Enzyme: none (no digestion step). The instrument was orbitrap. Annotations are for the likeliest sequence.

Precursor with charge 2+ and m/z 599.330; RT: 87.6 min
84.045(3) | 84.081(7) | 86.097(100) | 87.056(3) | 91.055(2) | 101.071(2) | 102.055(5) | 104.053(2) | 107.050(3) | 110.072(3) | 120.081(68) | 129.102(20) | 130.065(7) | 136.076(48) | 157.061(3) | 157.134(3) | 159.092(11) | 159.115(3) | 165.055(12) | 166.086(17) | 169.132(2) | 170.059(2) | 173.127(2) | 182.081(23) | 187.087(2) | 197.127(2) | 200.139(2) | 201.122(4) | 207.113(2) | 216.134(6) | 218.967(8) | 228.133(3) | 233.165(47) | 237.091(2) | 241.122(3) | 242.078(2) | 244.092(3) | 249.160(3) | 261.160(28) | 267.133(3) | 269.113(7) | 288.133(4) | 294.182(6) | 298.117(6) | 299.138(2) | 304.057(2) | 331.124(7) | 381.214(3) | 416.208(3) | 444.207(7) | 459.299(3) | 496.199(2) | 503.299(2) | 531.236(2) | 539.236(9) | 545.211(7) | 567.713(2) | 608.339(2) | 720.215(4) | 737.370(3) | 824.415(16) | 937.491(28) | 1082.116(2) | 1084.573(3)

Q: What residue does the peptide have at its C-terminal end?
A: That is phenylalanine (F).

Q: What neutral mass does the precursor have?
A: 1196.645 Da, where the mass equals 2 times (m/z − 1.00728).

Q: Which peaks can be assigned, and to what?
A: Imm-L/I = 86.10 | Imm-F = 120.08 | a2 = 233.17 | b2 = 261.16 | y8 = 937.49 | y1 = 166.09 | y7 = 824.42 | int. SEN = 331.12 | int. LSEN = 444.21 | Imm-K-NH3 = 84.08 | y2 = 294.18 | int. SK = 216.13 | Imm-E = 102.06 | int. LS = 201.12 | y9 = 1084.57 | y3 = 381.21 | Imm-E-H2O = 84.05 | y6 = 737.37 | int. EN = 244.09 | Imm-N = 87.06 | int. NI = 228.13 | int. LS-CO = 173.13 | y5 = 608.34 | int. NI-CO = 200.14

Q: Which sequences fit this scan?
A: IFLSENISKF [very high]